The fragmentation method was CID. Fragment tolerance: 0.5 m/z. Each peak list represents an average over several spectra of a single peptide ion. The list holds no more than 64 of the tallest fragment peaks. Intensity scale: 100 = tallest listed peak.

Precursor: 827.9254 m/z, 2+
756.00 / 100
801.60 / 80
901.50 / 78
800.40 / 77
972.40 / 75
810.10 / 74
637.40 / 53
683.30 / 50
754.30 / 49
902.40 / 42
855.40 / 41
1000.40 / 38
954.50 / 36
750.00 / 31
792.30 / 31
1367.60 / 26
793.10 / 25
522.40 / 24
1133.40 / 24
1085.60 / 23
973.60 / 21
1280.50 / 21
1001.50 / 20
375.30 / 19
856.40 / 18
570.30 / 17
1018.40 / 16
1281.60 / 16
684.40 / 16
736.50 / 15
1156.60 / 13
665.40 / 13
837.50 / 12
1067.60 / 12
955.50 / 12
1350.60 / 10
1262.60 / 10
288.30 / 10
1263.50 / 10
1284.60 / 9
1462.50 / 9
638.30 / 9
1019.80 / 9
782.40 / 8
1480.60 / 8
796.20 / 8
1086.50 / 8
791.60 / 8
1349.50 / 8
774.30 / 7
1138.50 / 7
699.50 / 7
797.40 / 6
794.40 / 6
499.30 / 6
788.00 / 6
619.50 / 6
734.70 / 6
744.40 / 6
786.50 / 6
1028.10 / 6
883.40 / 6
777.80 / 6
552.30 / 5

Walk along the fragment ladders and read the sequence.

Neutral mass 1653.836 Da (precursor m/z 827.9254, 2+).

Take water plus a proton (19.018) as the start and read the y series from the C-terminus:
y2 288.30: +269.28 = a gap (could be L/I + R, in either order)
y3 375.30: +87.00 = S
y4 522.40: +147.10 = F
y5 637.40: +115.00 = D
y6 800.40: +163.00 = Y
y7 901.50: +101.10 = T
y8 972.40: +70.90 = A
y9 1085.60: +113.20 = L/I
y10 1156.60: +71.00 = A
y 1284.60: +128.00 = a gap (could be K/Q, or A + G, in either order)
Between the last y ion and the whole peptide (MH+): 370.24 = unidentified residues

Starting from a proton (1.007), the b series reads from the N-terminus:
b 499.30: +498.29 = unidentified residues
b 570.30: +71.00 = A
b 683.30: +113.00 = L/I
b 754.30: +71.00 = A
b 855.40: +101.10 = T
b 1018.40: +163.00 = Y
b 1133.40: +115.00 = D
b 1280.50: +147.10 = F
b 1367.60: +87.10 = S
b 1480.60: +113.00 = L/I
Subtracting water and the last b ion from MH+: 156.23 = R

These steps get as far as <370.24><128.00>ALATYDFSLR, leaving the gaps open. Any L could be I.

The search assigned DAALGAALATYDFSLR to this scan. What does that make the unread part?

DAAL weighs 370.185, for the gap of 370.24.
GA weighs 128.059, for the gap of 128.00.
Whole peptide: calculated 1653.836 Da, measured 1653.836.

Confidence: very strong
Assignments: 288.30: y(2); 375.30: y(3); 499.30: b(6); 522.40: y(4); 552.30: b(7)-H2O; 570.30: b(7); 637.40: y(5); 638.30: y(5) isotope; 665.40: b(8)-H2O; 683.30: b(8); 684.40: b(8) isotope; 699.50: y(13)++; 734.70: y(14)++; 736.50: b(9)-H2O; 754.30: b(9); 782.40: y(6)-H2O; 800.40: y(6); 837.50: b(10)-H2O; 855.40: b(10); 856.40: b(10) isotope; 883.40: y(7)-H2O; 901.50: y(7); 902.40: y(7) isotope; 972.40: y(8); 973.60: y(8) isotope; 1000.40: b(11)-H2O; 1001.50: b(11)-H2O isotope; 1018.40: b(11); 1067.60: y(9)-H2O; 1085.60: y(9); 1086.50: y(9) isotope; 1133.40: b(12); 1138.50: y(10)-H2O; 1156.60: y(10); 1262.60: b(13)-H2O; 1263.50: b(13)-H2O isotope; 1280.50: b(13); 1281.60: b(13) isotope; 1284.60: y(12); 1349.50: b(14)-H2O; 1367.60: b(14); 1480.60: b(15)